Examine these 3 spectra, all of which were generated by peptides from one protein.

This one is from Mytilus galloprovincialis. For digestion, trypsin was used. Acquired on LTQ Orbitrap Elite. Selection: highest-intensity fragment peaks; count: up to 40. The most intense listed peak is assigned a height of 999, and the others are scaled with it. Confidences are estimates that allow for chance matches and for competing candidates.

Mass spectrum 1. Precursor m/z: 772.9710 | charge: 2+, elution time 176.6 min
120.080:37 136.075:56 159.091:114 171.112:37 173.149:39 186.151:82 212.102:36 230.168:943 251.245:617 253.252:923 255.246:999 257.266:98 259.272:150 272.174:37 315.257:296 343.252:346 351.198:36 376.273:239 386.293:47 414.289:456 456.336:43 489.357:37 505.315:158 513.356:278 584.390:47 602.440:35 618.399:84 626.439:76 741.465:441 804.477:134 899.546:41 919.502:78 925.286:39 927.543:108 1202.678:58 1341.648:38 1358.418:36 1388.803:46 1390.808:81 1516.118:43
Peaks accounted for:
ion	m/z
W immonium	159.091
intact tag	230.168
a1	315.257
b1	343.252
y1	376.273
a2	386.293
b2	414.289
y2	505.315
b3	513.356
y3	618.399
b4	626.439
b5	741.465
y4	804.477
a6	899.546
y5	919.502
b6	927.543
y8	1202.678
Candidate: [TMT6plex]-IAVLDWIEK[TMT6plex]
Probability: 99%

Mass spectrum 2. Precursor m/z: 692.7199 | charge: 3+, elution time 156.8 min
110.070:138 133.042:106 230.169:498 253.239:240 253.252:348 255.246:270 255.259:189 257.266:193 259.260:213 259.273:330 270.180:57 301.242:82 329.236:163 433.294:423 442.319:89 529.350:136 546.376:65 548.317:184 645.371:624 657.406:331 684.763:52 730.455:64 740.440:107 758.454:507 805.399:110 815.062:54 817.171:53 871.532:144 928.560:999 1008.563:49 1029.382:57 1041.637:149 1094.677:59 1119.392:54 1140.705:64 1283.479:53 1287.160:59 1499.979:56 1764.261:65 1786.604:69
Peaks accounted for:
ion	m/z
C(cam) immonium	133.042
intact tag	230.169
internal GIV	270.180
a1	301.242
b1	329.236
y2	433.294
b2	442.319
b3	529.350
y3	548.317
y4	645.371
b4	657.406
a5	730.455
b5-H2O	740.440
b5	758.454
y5	805.399
b6	871.532
b7	928.560
b8	1041.637
b9	1140.705
Candidate: [TMT6plex]-VLSQTIGIVMC[Carbamidomethyl]PDGK[TMT6plex]
Probability: 99%

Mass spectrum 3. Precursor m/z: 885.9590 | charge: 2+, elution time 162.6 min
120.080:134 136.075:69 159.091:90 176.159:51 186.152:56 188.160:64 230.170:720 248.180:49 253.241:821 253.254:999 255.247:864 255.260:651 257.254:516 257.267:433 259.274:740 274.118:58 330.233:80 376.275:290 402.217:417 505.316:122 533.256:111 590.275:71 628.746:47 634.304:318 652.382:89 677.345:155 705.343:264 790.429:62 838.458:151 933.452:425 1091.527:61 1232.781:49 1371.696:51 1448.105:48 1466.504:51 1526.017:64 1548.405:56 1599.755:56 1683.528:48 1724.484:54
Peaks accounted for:
ion	m/z
F immonium	120.080
W immonium	159.091
intact tag	230.170
y1	376.275
b2	402.217
y2	505.316
b3	533.256
b4	634.304
y3	652.382
a5	677.345
b5	705.343
y4	838.458
b7	933.452
Candidate: [TMT6plex]-GDMTAIDWFEK[TMT6plex]
Probability: 99%

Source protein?
Granulins domain-containing protein (MGAL_10B073416, A0A8B6EV71).

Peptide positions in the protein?
VLSQTIGIVMCPDGK (125-139), IAVLDWIEK (351-359), GDMTAIDWFEK (1009-1019).

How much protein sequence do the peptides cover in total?
That is 35 of 1026 residues, so 3%.